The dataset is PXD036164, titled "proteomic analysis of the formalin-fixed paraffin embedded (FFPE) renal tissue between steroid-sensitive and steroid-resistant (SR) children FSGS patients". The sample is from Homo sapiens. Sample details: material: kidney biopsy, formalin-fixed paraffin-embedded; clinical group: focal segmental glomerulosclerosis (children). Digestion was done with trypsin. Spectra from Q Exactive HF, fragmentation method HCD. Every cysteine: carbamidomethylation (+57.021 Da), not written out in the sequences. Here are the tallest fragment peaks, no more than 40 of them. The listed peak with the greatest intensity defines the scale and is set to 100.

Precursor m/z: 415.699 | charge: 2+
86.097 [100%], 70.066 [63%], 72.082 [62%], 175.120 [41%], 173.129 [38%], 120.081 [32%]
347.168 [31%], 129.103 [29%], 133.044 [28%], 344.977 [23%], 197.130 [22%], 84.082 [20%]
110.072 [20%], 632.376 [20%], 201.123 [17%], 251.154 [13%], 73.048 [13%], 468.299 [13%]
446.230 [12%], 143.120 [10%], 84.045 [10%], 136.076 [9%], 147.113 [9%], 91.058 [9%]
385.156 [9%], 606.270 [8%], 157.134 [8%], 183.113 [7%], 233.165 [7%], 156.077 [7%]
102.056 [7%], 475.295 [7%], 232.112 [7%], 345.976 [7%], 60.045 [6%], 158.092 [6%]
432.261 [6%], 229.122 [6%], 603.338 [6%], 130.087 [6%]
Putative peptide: [Gln->pyro-Glu]-QICVGDR
Confidence: high, 98%
Molecular formula: C33H55N11O12S
Matched intensity: 42%
Bond coverage: 4 of 6
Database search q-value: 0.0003
From protein: Cathepsin G (CTSG, P08311)
Species: Homo sapiens
Fragment assignments:
  175.120 y1
  347.168 y3
  606.270 y5
  385.156 b3
  158.092 y1-NH3
  84.045 a1
  197.130 a2
  72.082 imm(V)
  86.097 imm(L/I)
  133.044 imm(C(cam))